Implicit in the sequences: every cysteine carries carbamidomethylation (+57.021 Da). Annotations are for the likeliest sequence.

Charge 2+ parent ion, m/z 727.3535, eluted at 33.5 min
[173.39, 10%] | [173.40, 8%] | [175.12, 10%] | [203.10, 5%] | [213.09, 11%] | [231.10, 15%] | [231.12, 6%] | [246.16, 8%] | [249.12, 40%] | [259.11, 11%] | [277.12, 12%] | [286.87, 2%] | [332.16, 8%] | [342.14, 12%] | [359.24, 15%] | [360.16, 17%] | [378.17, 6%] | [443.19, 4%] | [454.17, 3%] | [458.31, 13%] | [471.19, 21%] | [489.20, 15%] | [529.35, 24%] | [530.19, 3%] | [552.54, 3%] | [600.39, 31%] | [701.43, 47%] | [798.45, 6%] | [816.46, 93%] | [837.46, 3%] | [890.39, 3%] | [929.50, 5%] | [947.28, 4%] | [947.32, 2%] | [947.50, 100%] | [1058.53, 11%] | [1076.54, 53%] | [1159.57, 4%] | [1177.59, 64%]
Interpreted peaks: 947.50 [y9], 816.46 [y8], 1177.59 [y11], 1076.54 [y10], 701.43 [y7], 249.12 [a2], 600.39 [y6], 529.35 [y5], 360.16 [b3-H2O], 359.24 [y3], 489.20 [b4-H2O], 231.10 [TE internal], 458.31 [y4], 277.12 [b2], 213.09 [TE-H2O internal], 259.11 [b2-H2O], 1058.53 [y10-H2O], 175.12 [y1], 246.16 [y2], 378.17 [b3], 798.45 [y8-H2O], 203.10 [TE-CO internal], 929.50 [y9-H2O], 1159.57 [y11-H2O]
Rank 1: EFTEMDTAAVLAR - 99%
Chemical formula: C62H100N16O22S
Monoisotopic mass: 1452.6919 Da
Error: +0.4 ppm
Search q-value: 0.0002
Protein match: Sensor protein KdpD (kdpD2, A0A0D8FTI1)
Residues: 79-91
Taxon: Ferrimicrobium acidiphilum
Measured neutral mass: 1452.692 Da
Order taken from the database: E1-F2

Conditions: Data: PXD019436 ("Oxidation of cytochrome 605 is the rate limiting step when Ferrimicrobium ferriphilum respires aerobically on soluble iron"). The material is from Ferrimicrobium acidiphilum DSM 19497. Conditions of this sample: run type: fraction series; strain: DSM 19497; material: cells; fraction: basic reverse phase fraction 07. Enzymatic digestion was performed using trypsin. Spectra were acquired by HCD fragmentation; the instrument was Orbitrap Fusion.